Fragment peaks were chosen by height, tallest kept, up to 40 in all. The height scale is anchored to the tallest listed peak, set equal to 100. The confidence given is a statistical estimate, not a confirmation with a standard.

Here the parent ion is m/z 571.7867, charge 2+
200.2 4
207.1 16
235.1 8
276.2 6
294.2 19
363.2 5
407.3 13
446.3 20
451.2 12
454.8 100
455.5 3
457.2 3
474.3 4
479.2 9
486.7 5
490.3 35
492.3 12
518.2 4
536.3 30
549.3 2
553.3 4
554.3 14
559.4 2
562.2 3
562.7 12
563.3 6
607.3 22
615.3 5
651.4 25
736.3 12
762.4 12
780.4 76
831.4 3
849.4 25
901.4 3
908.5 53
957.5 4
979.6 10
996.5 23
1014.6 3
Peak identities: y2 +FK at 294.2, y3 +I at 407.3, y4 +E at 536.3, y5 +D at 651.4, y6 +E at 780.4, y7 +K at 908.5, y7^2 at 454.8, y8 +A at 979.6, y8^2 at 490.3, b2 +YA at 235.1, b3 +K at 363.2, b4 +E at 492.3, b5 +D at 607.3, b6 +E at 736.3, b7 +I at 849.4, b8 +F at 996.5, y2-H2O at 276.2, y4-H2O at 518.2, y6-H2O at 762.4, b4-H2O at 474.3, b7-H2O at 831.4, a2 at 207.1, p-H2O^2 at 562.7
Assignment: YAKEDEIFK (tentative) / YAKEDELFK (tentative)
These differ only by I and L, which have the same mass.
Neutral mass: 1141.559 Da

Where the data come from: The sample comes from Prymnesium parvum. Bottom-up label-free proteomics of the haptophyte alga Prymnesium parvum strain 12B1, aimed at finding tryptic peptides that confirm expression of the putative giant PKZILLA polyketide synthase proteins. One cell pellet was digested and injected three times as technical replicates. Lyophilized cells lysed in urea/SDS buffer, sonicated, reduced (DTT), alkylated (IAA), trypsin digested; nanoLC C18 (150 mm) 183-min gradient, Orbitrap Fusion positive mode, data-dependent HCD with ion-trap MS2. The sample: strain: 12B1; material: lyophilized cell pellet; extract: tryptic peptides (urea/SDS lysate). The protease here was trypsin. The instrument was Orbitrap Fusion, and the fragmentation method was CID. Low-resolution MS/MS; allow 0.5 m/z on fragment masses.